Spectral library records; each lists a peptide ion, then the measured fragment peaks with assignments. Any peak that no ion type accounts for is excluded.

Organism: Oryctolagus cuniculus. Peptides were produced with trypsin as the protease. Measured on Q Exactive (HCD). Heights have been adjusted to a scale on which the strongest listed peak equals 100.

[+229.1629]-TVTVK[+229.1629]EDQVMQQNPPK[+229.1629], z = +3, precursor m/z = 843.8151
101.071=7 "imm(Q)",230.170=53 "intact tag",260.105=6 "int. MQ",285.694=9 "y3(2+)",331.217=20 "b1",376.275=58 "y1"
430.286=13 "b2",473.328=51 "y2",494.330=6 "b5(2+)",531.332=9 "b3",558.854=10 "b6(2+)",570.380=100 "y3"
616.368=55 "b7(2+)",630.401=6 "b4",680.398=37 "b8(2+)",684.424=19 "y4",729.930=27 "b9(2+)",795.450=25 "b10(2+)"
838.138=6 "precursor-NH3(3+)",859.477=16 "b11(2+)",923.510=9 "b12(2+)",940.536=6 "y6",980.528=6 "b13(2+)",981.028=10 "b13(2+) iso1"
1071.580=7 "y7"
Probability: 99%

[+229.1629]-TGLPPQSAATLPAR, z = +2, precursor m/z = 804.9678
175.119=31 "y1",230.170=45 "intact tag",303.222=19 "a1",323.171=10 "int. PPQ",326.181=31 "y3-NH3",331.217=26 "b1"
343.208=23 "y3",360.243=9 "a2",388.239=95 "b2",456.295=8 "y4",473.327=67 "a3",501.322=100 "b3"
552.276=13 "int. PPQSAA",554.806=31 "y11(2+)",557.337=7 "y5",786.445=9 "y8",897.472=7 "y9-NH3",1011.560=27 "y10"
1108.611=97 "y11",1278.711=18 "y13"
Probability: 99%

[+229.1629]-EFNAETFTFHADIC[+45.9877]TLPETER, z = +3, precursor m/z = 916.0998
102.055=6 "imm(E)",110.072=100 "imm(H)",120.081=63 "imm(F)",175.119=17 "y1",181.108=5 "int. HA-CO",209.103=9 "int. HA"
221.128=6 "int. TF-CO",227.103=5 "int. PE",230.170=7 "intact tag",231.112=4 "int. TF-H2O",249.123=4 "int. TF",257.139=5 "int. FH-CO"
285.134=7 "int. FH",324.130=8 "int. HAD",359.213=9 "b1",405.209=8 "y3",506.281=5 "b2",614.278=8 "y5-NH3"
620.324=12 "b3",631.304=15 "y5",691.361=14 "b4",744.388=4 "y6",792.408=4 "a5",820.401=25 "b5"
845.436=5 "y7",903.441=7 "b6-H2O",921.451=17 "b6",994.433=12 "y8",1068.520=8 "b7",1107.517=12 "y9"
1151.557=8 "b8-H2O",1169.567=10 "b8",1222.544=13 "y10",1293.581=17 "y11",1316.637=4 "b9",1430.642=5 "y12"
Probability: 99%

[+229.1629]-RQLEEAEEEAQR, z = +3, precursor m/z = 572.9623
101.071=25 "imm(Q)",102.055=100 "imm(E)",112.087=16 "imm(R-NH3)",158.092=13 "y1-NH3",173.092=10 "int. EA-CO",175.119=74 "y1"
200.103=12 "int. AQ",201.087=14 "int. EA",241.081=15 "int. EE-H2O",257.668=15 "b2(2+)",259.092=14 "int. EE",286.150=16 "y2-NH3"
374.214=34 "y3",378.731=18 "b4(2+)",443.252=37 "b5(2+)",478.771=14 "b6(2+)",497.303=41 "b2-NH3",503.256=28 "y4"
543.292=44 "b7(2+)",607.813=39 "b8(2+)",610.387=21 "b3-NH3",632.299=33 "y5",672.335=35 "b9(2+)",707.853=10 "b10(2+)"
739.428=22 "b4-NH3",761.340=24 "y6",832.379=30 "y7",961.420=15 "y8"
Probability: 99%